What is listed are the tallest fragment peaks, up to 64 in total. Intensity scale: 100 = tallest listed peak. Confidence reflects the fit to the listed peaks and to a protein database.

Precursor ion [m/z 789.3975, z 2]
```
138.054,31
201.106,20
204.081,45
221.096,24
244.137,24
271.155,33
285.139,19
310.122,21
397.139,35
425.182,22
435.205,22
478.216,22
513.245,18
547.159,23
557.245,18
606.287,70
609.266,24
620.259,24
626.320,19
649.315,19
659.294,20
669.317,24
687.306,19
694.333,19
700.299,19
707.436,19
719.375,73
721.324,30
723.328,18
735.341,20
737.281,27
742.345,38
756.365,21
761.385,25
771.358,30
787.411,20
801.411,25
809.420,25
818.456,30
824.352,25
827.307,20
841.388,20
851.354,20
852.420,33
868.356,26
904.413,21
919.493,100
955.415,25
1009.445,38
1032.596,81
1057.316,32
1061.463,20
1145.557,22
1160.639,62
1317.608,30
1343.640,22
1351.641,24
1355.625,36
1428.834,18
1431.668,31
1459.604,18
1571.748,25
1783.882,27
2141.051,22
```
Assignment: DGNMQLTVLTDRSQ (99%)
Mods: none | Molecular formula: C63H108N20O25S | Explained intensity: 31% | Backbone bonds with an ion: 7 of 13 | Protein's organism: Homo sapiens | Neutral mass: 1576.780 Da | Stretches of unproven order: D1-M4, T10-S13
Annotation: 606.287 y5, 719.375 y6, 818.456 y7, 919.493 y8, 1032.596 y9, 1160.639 y10, 659.294 b6, 1431.668 b13, 801.411 y7-NH3, 694.333 y12-H2O^2, 742.345 b7-H2O, 841.388 b8-H2O

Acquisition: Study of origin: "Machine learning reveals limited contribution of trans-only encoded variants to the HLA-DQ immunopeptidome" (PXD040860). The sample analysed here came from Homo sapiens. Sample details: run type: fraction series; strain: IHW09060; material: HLA-homozygous B lymphoblastoid cells; medium: RPMI with 15% fetal bovine serum and sodium pyruvate; extract: HLA-DQ-bound peptides (SPVL3 antibody affinity eluate); fraction: RP-HPLC fraction 20. No protease digestion was performed before the peptides were measured. The peptides were measured on TripleTOF 5600.